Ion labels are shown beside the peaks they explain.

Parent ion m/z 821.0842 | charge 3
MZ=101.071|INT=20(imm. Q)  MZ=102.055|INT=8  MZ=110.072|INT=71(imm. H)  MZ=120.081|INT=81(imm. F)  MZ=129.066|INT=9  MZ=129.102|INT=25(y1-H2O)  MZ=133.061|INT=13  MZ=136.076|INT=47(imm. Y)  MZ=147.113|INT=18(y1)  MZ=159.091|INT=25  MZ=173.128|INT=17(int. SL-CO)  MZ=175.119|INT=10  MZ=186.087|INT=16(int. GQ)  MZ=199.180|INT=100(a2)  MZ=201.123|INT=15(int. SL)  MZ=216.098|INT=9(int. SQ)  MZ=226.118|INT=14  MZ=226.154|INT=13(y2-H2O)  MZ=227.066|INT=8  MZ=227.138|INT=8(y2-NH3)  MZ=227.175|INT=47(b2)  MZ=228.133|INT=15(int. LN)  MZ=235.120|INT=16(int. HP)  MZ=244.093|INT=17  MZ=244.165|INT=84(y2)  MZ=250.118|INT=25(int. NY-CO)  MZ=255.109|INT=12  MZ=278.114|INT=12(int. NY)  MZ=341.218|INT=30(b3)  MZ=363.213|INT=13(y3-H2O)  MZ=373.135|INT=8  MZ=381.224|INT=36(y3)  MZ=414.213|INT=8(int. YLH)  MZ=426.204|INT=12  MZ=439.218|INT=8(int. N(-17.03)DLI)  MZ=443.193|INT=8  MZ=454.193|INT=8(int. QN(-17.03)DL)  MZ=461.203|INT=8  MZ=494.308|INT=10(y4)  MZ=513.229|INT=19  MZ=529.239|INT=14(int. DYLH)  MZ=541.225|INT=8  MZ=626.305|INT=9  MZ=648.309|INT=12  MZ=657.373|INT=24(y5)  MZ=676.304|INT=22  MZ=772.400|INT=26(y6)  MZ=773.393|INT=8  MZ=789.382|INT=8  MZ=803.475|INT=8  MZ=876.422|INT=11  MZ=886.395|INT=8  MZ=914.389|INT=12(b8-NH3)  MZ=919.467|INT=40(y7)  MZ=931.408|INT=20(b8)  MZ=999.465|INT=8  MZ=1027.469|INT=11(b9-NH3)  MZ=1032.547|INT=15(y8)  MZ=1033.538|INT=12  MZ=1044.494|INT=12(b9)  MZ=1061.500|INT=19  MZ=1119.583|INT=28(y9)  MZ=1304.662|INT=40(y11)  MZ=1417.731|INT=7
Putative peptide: ILNYSQN(-17.03)DLIGQSLFDYLHPK, 0.45; alternatively ILNYSQ(-17.03)NDLIGQSLFDYLHPK, 0.25
Same sequence; the site is what is uncertain.

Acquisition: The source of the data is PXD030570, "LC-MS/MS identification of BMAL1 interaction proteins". Species: Homo sapiens. Digestion was done with trypsin. The spectra come from Q Exactive, and fragmentation was by HCD.